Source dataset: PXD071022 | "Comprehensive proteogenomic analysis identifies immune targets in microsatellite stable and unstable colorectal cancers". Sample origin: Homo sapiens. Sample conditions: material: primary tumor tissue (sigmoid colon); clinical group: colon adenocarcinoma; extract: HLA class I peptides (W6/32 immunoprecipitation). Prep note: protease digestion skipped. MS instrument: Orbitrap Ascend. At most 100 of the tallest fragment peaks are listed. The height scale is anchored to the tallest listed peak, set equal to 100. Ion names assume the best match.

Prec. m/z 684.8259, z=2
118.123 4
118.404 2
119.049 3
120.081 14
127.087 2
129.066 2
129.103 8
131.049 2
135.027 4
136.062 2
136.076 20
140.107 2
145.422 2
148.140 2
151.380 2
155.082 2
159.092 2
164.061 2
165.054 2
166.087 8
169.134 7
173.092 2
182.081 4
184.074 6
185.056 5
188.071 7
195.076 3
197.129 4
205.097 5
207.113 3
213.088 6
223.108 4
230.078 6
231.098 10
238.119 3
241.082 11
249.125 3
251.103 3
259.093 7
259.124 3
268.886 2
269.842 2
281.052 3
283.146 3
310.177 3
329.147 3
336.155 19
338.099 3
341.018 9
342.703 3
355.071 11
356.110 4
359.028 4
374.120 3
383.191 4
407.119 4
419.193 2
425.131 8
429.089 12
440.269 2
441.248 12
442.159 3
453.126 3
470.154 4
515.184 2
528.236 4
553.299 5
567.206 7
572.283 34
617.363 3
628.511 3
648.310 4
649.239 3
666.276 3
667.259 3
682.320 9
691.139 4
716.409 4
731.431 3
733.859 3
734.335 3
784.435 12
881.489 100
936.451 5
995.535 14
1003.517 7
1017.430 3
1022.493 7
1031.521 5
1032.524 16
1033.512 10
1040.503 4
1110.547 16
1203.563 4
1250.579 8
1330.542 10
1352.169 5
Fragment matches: 166.087 y1 | 329.147 y2 | 572.283 y4 | 784.435 y6 | 881.489 y7 | 441.248 y7++ | 995.535 y8 | 259.093 b2 | 374.120 b3 | 1040.503 b9 | 1203.563 b10 | 241.082 b2-H2O | 356.110 b3-H2O | 470.154 b4-H2O | 567.206 b5-H2O | 666.276 b6-H2O | 667.259 b6-NH3 | 936.451 b8-NH3 | 1022.493 b9-H2O | 231.098 a2 | 169.134 int(PV-CO) | 197.129 int(PV) | 223.108 int(SY-CO) | 230.078 int(DN) | 251.103 int(SY) | 716.409 int(PVIRSY) | 120.081 immonium F | 136.076 immonium Y
Peptide candidates:
1. EEDNPVIRSYF (0.99)
PTMs: none
Precursor mass error: +1.1 ppm
Matched intensity: 50%
Backbone bonds with an ion: 7 of 10
Organism: Homo sapiens
Order taken from the database: V6-I7, R8-S9